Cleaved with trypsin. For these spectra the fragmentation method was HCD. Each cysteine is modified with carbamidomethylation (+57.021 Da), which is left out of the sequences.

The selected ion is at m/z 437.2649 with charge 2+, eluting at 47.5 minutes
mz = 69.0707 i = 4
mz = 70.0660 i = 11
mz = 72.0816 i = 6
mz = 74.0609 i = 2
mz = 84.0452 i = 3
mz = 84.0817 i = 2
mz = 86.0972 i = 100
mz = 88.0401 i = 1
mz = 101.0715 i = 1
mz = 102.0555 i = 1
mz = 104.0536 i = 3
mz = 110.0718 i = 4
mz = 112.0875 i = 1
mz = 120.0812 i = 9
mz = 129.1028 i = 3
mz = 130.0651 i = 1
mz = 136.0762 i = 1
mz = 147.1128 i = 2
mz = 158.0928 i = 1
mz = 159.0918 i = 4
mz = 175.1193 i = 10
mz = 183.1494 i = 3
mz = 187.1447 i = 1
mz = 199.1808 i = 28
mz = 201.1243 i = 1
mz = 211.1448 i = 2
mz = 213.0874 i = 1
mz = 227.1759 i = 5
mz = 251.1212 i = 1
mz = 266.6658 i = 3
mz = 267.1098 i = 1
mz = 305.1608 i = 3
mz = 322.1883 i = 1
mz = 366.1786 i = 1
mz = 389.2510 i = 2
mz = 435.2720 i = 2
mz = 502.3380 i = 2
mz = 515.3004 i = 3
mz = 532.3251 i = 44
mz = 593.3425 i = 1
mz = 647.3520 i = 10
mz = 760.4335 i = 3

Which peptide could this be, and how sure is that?
IIDPLFR
ID confidence: 99%

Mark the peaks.
imm P at 70.07 | imm L/I at 86.10 | imm D at 88.04 | imm R-NH3 at 112.09 | imm F at 120.08 | y1-NH3 at 158.09 | y1 at 175.12 | int PL-CO at 183.15 | a2 at 199.18 | int PL at 211.14 | int DP at 213.09 | b2 at 227.18 | y4²⁺ at 266.67 | y2-NH3 at 305.16 | y2 at 322.19 | y3 at 435.27 | y4-NH3 at 515.30 | y4 at 532.33 | y5 at 647.35 | y6 at 760.43

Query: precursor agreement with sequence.
Using the theoretical m/z of 437.2633, one obtains an error of +3.7 ppm.

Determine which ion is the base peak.
m/z: 86.0972 | Ion: imm L/I | Description: the immonium ion of leucine or isoleucine